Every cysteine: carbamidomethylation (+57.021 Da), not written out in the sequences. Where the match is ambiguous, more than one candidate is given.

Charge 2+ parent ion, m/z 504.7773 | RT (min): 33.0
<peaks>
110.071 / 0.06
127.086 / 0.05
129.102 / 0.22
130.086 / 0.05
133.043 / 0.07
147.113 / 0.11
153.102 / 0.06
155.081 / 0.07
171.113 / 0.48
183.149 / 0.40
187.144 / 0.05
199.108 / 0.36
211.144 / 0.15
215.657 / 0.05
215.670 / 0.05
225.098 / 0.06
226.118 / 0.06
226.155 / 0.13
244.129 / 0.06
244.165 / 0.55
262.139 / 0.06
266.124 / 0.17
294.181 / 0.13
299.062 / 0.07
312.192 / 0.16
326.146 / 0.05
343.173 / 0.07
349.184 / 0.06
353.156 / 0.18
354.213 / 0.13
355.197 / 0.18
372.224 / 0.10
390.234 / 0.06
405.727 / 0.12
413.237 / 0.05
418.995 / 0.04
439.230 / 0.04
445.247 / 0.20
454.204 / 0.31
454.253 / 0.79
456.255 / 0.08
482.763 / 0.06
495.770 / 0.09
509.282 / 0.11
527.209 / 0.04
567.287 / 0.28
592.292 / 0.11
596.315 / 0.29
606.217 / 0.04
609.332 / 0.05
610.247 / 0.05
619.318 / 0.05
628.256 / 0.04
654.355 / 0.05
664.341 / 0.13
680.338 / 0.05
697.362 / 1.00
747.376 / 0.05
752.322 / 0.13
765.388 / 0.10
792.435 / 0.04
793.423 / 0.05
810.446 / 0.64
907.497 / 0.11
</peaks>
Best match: TPLSTHQPK
Estimated probability: 95%
Mods: none
Theoretical neutral mass: 1007.5400 Da
Mass error: +0.1 ppm
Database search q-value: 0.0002
Stretches of unproven order: S4-T5
What each peak is: y1 147.113, y2 244.165, y3 372.224, y4 509.282, y6 697.362, y6^2 349.184, y7 810.446, y7^2 405.727, y8 907.497, y8^2 454.253, b2 199.108, b3 312.192, b7 765.388, y1-H2O 129.102, y1-NH3 130.086, y2-H2O 226.155, y3-H2O 354.213, y3-NH3 355.197, y6-NH3 680.338, y7-H2O 792.435, y7-NH3 793.423, y8-H2O^2 445.247, b3-H2O 294.181, b6-H2O 619.318, b7-H2O 747.376, a2 171.113, prec-H2O^2 495.770, internal-PL-CO 183.149, internal-PL 211.144, internal-QP 226.118, internal-HQ 266.124, internal-STH 326.146, internal-LSTH 439.230, internal-STHQ 454.204, internal-PLSTHQ 664.341, Imm-H 110.071

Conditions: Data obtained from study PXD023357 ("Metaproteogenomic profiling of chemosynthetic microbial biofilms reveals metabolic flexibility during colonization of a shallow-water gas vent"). Recorded for this sample: organism: microbial mat metagenome (Epsilon- and Gammaproteobacteria); material: filamentous microbial biofilm; setting: shallow-water marine gas vent, about 3 m depth; extract: total protein, Laemmli buffer and urea, in-gel trypsin digest; method: label-free nanoLC-MS/MS, C18, Q Exactive HF, data-dependent acquisition. Digestion protease: trypsin.